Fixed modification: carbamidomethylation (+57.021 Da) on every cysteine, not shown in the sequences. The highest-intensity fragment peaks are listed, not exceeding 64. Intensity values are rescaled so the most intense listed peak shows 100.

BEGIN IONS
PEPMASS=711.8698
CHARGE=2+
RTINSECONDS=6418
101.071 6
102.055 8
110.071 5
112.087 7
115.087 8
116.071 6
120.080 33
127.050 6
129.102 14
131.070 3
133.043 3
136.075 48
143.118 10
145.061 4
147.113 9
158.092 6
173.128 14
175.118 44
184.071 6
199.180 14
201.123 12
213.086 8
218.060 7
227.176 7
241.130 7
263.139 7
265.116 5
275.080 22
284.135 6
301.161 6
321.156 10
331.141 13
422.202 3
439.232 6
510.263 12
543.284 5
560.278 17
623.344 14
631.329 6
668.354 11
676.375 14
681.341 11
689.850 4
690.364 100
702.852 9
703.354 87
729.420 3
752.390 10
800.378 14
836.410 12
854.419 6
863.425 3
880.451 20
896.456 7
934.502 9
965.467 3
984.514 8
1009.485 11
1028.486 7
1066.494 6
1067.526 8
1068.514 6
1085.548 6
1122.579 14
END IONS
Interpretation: [+43.0058]-TRLEQEIATYR
Confidence: high
Mods: carbamylation on the N-terminus; Monoisotopic mass: 1421.7263 Da; Precursor mass error: -0.9 ppm; Observed mass: 1421.725 Da; Order taken from the database: none
Peak annotations: 101.071 [immonium Q], 102.055 [immonium E], 112.087 [immonium R-NH3], 136.075 [immonium Y], 145.061 [b1], 158.092 [y1-NH3], 175.118 [y1], 265.116 [int TY], 284.135 [b2-NH3], 301.161 [b2], 321.156 [y2-NH3], 422.202 [y3-NH3], 439.232 [y3], 510.263 [y4], 543.284 [b4], 623.344 [y5], 631.329 [y10-NH3^2], 702.852 [precursor-H2O^2], 703.354 [precursor-NH3^2], 752.390 [y6], 800.378 [b6], 863.425 [y7-NH3], 880.451 [y7], 896.456 [b7-NH3], 984.514 [b8], 1009.485 [y8], 1068.514 [b9-NH3], 1085.548 [b9], 1122.579 [y9]

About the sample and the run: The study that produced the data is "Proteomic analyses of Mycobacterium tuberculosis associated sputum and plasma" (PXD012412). Species in the dataset: Mycobacterium tuberculosis and Homo sapiens. Protein digestion was performed with trypsin. Instrument: Q Exactive (fragmentation by HCD).